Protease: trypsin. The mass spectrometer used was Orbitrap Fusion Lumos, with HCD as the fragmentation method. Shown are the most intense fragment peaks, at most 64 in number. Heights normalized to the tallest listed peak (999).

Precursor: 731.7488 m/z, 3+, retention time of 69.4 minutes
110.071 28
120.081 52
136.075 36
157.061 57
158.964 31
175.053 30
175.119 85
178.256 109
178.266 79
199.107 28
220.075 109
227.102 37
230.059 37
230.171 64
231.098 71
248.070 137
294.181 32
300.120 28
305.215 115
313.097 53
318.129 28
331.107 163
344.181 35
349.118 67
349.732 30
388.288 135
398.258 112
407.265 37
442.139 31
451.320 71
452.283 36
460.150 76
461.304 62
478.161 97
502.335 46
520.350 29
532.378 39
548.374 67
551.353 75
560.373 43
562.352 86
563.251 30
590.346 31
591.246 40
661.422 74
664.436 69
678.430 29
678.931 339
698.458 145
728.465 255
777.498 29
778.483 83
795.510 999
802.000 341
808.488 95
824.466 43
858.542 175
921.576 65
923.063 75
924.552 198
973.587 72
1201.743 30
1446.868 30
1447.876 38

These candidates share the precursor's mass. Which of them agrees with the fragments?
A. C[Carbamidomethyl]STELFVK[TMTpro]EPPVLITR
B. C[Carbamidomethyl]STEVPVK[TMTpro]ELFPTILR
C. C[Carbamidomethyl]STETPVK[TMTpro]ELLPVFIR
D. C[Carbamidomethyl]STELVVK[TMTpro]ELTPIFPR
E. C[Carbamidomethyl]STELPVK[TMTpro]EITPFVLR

A (C[Carbamidomethyl]STELFVK[TMTpro]EPPVLITR). b and y ions matched: 17 for A, 8 for B, 7 for C, 9 for D and 9 for E.

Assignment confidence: 99%
Peaks accounted for: 175.12 (y1 +R), 502.34 (y4 +LIT), 698.46 (y6 +PV), 349.73 (y6²⁺), 795.51 (y7 +P), 398.26 (y7²⁺), 924.55 (y8 +E), 678.93 (y9²⁺ +K[TMTpro]), 728.47 (y10²⁺ +V), 802.00 (y11²⁺ +F), 858.54 (y12²⁺ +L), 923.06 (y13²⁺ +E), 973.59 (y14²⁺ +T), 248.07 (b2 +C[Carbamidomethyl]S), 349.12 (b3 +T), 478.16 (b4 +E), 591.25 (b5 +L), 777.50 (y7-H2O), 778.48 (y7-NH3), 230.06 (b2-H2O), 331.11 (b3-H2O), 460.15 (b4-H2O), 220.08 (a2), 563.25 (a5), 199.11 (EP-CO internal), 227.10 (EP internal), 231.10 (TE internal), 294.18 (PPV internal), 300.12 (STE-H2O internal), 318.13 (STE internal), 344.18 (TEL internal), 407.27 (PPVL internal), 520.35 (PPVLI internal), 532.38 (VK[TMTpro] internal), 562.35 (K[TMTpro]E internal), 661.42 (VK[TMTpro]E internal), 808.49 (FVK[TMTpro]E internal), 120.08 (Imm-F), 305.22 (tag ion)